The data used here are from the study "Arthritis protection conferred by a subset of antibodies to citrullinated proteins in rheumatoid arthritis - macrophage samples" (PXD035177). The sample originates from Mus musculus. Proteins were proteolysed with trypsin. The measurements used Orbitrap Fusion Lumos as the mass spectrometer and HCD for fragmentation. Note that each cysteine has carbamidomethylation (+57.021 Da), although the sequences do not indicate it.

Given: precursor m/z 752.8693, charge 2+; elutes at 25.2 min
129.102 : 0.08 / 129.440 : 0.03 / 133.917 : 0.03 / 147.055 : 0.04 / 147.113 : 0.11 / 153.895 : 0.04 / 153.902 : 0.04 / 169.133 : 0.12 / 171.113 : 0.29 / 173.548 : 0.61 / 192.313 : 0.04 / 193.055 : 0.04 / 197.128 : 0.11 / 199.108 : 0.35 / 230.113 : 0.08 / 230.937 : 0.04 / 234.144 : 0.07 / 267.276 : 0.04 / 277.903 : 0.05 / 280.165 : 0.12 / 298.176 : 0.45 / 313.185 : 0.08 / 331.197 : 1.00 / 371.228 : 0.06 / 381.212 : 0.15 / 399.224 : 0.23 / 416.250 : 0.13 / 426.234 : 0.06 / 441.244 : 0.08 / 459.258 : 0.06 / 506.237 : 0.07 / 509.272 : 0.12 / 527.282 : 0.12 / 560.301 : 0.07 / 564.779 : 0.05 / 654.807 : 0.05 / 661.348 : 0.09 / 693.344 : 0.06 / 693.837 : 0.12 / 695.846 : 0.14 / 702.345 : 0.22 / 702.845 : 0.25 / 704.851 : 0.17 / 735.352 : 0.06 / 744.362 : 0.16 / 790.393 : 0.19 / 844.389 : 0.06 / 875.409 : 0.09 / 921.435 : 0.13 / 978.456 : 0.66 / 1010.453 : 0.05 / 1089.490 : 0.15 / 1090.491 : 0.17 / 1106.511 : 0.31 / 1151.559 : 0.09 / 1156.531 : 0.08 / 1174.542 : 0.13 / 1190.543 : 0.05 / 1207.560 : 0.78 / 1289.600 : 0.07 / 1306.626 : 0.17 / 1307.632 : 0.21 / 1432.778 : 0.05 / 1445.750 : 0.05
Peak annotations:
ion	m/z
y1 +K	147.113
y2 +S	234.144
y3 +P	331.197
y4 +Q	459.258
y5 +T	560.301
y6 +T	661.348
y7 +E	790.393
y8 +M	921.435
y9 +G	978.456
y10 +Q	1106.511
y11 +T	1207.560
y12 +V	1306.626
y13++ +P	702.345
b2 +TP	199.108
b3 +V	298.176
b4 +T	399.224
b5 +Q	527.282
b8 +GME	844.389
b11 +TTQ	1174.542
y1-H2O	129.102
y3-H2O	313.185
y4-H2O	441.244
y10-NH3	1089.490
y11-NH3	1190.543
y12-NH3	1289.600
y13-H2O++	693.344
y13-NH3++	693.837
b3-H2O	280.165
b4-H2O	381.212
b5-H2O	509.272
b11-H2O	1156.531
a2	171.113
a4	371.228
precursor-NH3++	744.362
internal PV-CO	169.133
internal PV	197.128
internal TQ	230.113
internal PVTQ	426.234
y13++ 13C	702.845
y10-NH3 13C	1090.491
y12 13C	1307.632
Top candidate: TPVTQGMETTQPSK [firm, 99%]
Modifications: none
Chemical formula: C62H105N17O24S
Calculated mass: 1503.7239 Da
Error: +0.1 ppm
Observed mass: 1503.724 Da
Cleavage: one end was not made by the enzyme
Order not fixed by the main ion series: none